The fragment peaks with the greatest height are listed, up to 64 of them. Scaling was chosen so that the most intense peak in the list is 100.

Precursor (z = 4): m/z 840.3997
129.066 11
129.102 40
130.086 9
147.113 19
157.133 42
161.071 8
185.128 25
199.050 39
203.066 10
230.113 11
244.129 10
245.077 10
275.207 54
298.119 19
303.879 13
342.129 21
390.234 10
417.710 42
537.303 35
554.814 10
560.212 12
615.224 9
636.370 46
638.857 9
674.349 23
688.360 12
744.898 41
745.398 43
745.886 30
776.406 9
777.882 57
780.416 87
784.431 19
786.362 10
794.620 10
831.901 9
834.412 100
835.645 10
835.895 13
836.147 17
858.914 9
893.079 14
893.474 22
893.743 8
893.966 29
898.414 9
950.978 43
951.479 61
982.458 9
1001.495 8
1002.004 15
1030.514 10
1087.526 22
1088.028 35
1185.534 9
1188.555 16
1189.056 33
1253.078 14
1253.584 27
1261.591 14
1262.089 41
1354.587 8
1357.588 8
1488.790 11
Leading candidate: AITQGNKAPARPAPDAPEDTGDSDEW[+31.9898]VFDKK (good, 90%)
Chemical formula: C144H220N40O53
Theoretical neutral mass: 3357.5749 Da
Error: -1.6 ppm
Backbone bonds with an ion: 17 of 30
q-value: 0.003
Protein: Myosin-binding protein C, cardiac-type (MYBPC3, Q14896)
Organism: Homo sapiens
Precursor neutral mass: 3357.570 Da
Order not fixed by the main ion series: A1-I2, T3-Q4, G5-A8, P9-R11, P12-A13, P14-D15, P17-D19, G21-D22, S23-D24
Peak assignments: y1-H2O 129.102, y1-NH3 130.086, y1 147.113, a2 157.133, b2 185.128, DS internal 203.066, TQ internal 230.113, DK internal 244.129, ED internal 245.077, y2 275.207, PED internal 342.129, y3 390.234, y4 537.303, b11++ 554.814, PEDTGD internal 615.224, y5 636.370, b13++ 638.857, b15++ 744.898, b15++ isotope 745.398, b16++ 780.416, b8 784.431, precursor-H2O++++ 835.895, precursor-NH3++++ 836.147, b19++ 950.978, b19++ isotope 951.479, y27+++ 982.458, b20++ 1001.495, b20++ isotope 1002.004, b22++ 1087.526, b22++ isotope 1088.028, y9 1185.534, b24++ 1188.555, b24++ isotope 1189.056, b25++ 1253.078, b25++ isotope 1253.584, y11 1357.588, b15 1488.790

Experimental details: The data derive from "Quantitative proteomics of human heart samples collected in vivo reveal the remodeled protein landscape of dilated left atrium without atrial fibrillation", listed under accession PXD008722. The specimen is from Homo sapiens. Conditions of this sample: material: right atrium biopsy; clinical group: mitral valve regurgitation; fraction: 10. Enzymatic digestion was performed using trypsin. Fragmentation: HCD; instrument: Q Exactive.